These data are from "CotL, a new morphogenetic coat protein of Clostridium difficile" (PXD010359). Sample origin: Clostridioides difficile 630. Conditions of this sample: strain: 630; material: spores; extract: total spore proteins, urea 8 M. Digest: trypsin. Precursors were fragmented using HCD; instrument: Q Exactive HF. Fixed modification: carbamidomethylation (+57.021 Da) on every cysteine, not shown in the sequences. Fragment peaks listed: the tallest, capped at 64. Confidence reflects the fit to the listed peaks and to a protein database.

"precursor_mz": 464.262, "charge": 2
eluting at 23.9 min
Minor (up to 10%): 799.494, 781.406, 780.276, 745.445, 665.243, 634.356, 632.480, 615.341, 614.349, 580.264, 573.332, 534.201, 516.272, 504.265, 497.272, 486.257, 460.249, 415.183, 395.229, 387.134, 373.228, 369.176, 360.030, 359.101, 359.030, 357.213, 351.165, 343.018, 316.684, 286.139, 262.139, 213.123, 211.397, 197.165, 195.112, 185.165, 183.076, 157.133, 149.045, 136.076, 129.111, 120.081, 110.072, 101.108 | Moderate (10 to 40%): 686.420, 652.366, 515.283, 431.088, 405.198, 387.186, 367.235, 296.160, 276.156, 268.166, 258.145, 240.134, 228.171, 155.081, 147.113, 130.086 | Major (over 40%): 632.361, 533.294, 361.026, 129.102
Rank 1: [Gln->pyro-Glu]-QAIVKEEK
Certainty: 99%
Monoisotopic mass: 926.5073 Da
Bond coverage: 6 of 7
Species: Clostridioides difficile
Precursor neutral mass: 926.509 Da
Peak identities:
101.108: imm K
129.102: y1-H2O
130.086: y1-NH3
147.113: y1
155.081: a2
183.076: b2
228.171: internal VK
258.145: y2-H2O
268.166: a3
276.156: y2
296.160: b3
316.684: y5(2+)
357.213: internal VKE
367.235: a4
373.228: y6(2+)
387.186: y3-H2O
395.229: b4
405.198: y3
486.257: internal VKEE
515.283: y4-H2O
516.272: y4-NH3
533.294: y4
614.349: y5-H2O
632.361: y5
634.356: b6-H2O
652.366: b6
745.445: y6
781.406: b7